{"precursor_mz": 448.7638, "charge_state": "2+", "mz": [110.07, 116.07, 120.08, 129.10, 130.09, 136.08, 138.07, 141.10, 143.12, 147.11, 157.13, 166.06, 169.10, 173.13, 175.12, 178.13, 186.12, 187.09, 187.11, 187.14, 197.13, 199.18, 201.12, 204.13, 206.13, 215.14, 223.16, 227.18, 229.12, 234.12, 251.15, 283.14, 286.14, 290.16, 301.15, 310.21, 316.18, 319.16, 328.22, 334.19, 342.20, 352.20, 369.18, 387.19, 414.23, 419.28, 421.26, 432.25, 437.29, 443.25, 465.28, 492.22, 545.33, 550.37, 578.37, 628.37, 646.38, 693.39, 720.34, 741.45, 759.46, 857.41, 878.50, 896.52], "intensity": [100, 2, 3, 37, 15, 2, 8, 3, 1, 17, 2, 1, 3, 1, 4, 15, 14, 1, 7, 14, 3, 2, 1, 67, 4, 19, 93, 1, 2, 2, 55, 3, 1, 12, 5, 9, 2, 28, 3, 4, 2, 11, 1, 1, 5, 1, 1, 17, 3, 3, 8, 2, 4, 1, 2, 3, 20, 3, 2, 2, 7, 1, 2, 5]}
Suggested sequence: HITIIDGK - high
PTMs: none
Molecular formula: C40H69N11O12
Theoretical neutral mass: 895.5127 Da
Precursor mass error: +0.4 ppm
Matched intensity: 88%
Cleavages seen: 7 of 7
Neutral mass: 895.513 Da
Order not fixed by the main ion series: none
Interpreted peaks: 147.11 (y1 +K); 204.13 (y2 +G); 319.16 (y3 +D); 432.25 (y4 +I); 545.33 (y5 +I); 646.38 (y6 +T); 759.46 (y7 +I); 251.15 (b2 +HI); 352.20 (b3 +T); 465.28 (b4 +I); 578.37 (b5 +I); 693.39 (b6 +D); 129.10 (y1-18); 130.09 (y1-17); 186.12 (y2-18); 187.11 (y2-17); 301.15 (y3-18); 414.23 (y4-18); 628.37 (y6-18); 741.45 (y7-18); 334.19 (b3-18); 223.16 (a2); 437.29 (a4); 550.37 (a5); 896.52 (precursor); 187.14 (IT-28 internal); 197.13 (IT-18 internal); 199.18 (II-28 internal); 201.12 (ID-28 internal); 215.14 (IT internal); 227.18 (II internal); 229.12 (ID internal); 286.14 (IDG internal); 310.21 (ITI-18 internal); 328.22 (ITI internal); 342.20 (IID internal); 443.25 (TIID internal); 110.07 (imm H)

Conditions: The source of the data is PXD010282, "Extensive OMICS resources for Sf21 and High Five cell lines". The study's record names Spodoptera frugiperda and Trichoplusia ni. The sample: strain: Sf21; material: cells; extract: tryptic peptides, high pH reversed-phase prefractionated; method: MaxQuant Andromeda peak list, HCD FTMS. Protease used: trypsin. Fragments with a clear isotope pattern were recalculated as singly charged ions.